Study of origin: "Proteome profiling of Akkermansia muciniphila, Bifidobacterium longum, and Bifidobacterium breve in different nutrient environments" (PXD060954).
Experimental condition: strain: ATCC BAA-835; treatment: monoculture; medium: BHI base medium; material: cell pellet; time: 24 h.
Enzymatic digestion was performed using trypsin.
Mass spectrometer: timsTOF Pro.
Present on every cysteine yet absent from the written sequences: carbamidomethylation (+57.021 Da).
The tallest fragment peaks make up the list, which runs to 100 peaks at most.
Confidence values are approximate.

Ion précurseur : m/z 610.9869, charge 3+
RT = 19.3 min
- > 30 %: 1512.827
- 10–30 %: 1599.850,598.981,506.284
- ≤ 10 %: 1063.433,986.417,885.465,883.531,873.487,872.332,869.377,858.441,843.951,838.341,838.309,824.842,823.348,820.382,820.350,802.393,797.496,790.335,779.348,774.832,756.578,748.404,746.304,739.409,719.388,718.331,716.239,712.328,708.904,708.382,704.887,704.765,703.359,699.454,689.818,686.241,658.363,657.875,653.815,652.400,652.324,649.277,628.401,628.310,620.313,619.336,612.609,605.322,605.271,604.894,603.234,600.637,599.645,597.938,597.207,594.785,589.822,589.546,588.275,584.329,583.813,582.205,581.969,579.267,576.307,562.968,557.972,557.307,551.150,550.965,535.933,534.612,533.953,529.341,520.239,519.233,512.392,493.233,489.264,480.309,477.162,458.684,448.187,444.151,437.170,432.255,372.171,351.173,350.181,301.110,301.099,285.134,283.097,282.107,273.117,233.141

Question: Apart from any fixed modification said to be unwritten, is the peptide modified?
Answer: No, none.

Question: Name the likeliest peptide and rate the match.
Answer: SGSSPTFFHSPAVVALAR 0.99

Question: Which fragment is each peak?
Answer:
b4-H2O	301.110
internal FFHS	519.233
y5	529.341
y15+++	533.953
y16+++	562.968
y11++	584.329
precursor-NH3+++	605.322
y6	628.401
y12++	657.875
y7	699.454
y13++	708.382
y14-NH3++	748.404
y16++	843.951
y9	883.531
y14	1512.827
y15	1599.850